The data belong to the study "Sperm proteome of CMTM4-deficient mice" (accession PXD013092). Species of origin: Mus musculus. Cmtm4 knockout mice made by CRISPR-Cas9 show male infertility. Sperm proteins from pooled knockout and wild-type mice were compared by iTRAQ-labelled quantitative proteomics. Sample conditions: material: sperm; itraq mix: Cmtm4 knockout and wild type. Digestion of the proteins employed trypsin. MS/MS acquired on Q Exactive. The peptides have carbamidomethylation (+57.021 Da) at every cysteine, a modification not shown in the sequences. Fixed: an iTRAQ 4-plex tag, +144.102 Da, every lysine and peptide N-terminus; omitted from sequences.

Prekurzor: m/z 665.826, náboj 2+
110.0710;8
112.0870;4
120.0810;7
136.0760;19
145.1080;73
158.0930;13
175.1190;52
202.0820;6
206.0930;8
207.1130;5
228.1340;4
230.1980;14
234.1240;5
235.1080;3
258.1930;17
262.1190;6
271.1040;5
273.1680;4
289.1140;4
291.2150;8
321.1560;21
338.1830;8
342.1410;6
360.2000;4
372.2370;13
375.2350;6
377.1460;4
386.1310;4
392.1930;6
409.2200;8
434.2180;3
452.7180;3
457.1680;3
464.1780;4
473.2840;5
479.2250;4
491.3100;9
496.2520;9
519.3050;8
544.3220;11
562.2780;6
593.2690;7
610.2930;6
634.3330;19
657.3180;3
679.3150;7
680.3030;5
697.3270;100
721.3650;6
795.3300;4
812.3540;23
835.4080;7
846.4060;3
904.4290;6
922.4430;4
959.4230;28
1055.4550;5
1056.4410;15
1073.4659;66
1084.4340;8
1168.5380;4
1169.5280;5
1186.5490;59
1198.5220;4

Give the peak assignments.
immonium R-NH3 (112.0870) | immonium F (120.0810) | immonium Y (136.0760) | whole tag (145.1080) | y1-NH3 (158.0930) | y1 (175.1190) | int(SN) (202.0820) | int(AY-CO) (207.1130) | a1 (230.1980) | int(NF-CO) (234.1240) | int(AY) (235.1080) | b1 (258.1930) | int(NF) (262.1190) | int(SNS-H2O) (271.1040) | int(SNS) (289.1140) | y2-NH3 (321.1560) | y2 (338.1830) | b2 (372.2370) | int(NFD) (377.1460) | y3-NH3 (392.1930) | y3 (409.2200) | int(NFDS) (464.1780) | y4-NH3 (479.2250) | a3 (491.3100) | y4 (496.2520) | b3 (519.3050) | y5-NH3 (593.2690) | y5 (610.2930) | b4 (634.3330) | p-NH3^2+ (657.3180) | y6-H2O (679.3150) | y6-NH3 (680.3030) | y6 (697.3270) | b5 (721.3650) | y7-NH3 (795.3300) | y7 (812.3540) | b6 (835.4080) | b7-H2O (904.4290) | b7 (922.4430) | y8 (959.4230) | y9-H2O (1055.4550) | y9-NH3 (1056.4410) | y9 (1073.4659)

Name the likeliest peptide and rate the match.
INFDSNSAYR
Chance of being right: 0.99

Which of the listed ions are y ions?
y1, y2, y3, y4, y5, y6, y7, y8 and y9.

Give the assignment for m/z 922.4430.
The signal at m/z 922.4430 corresponds to b7, namely the first 7 residues (INFDSNS), charge 1+.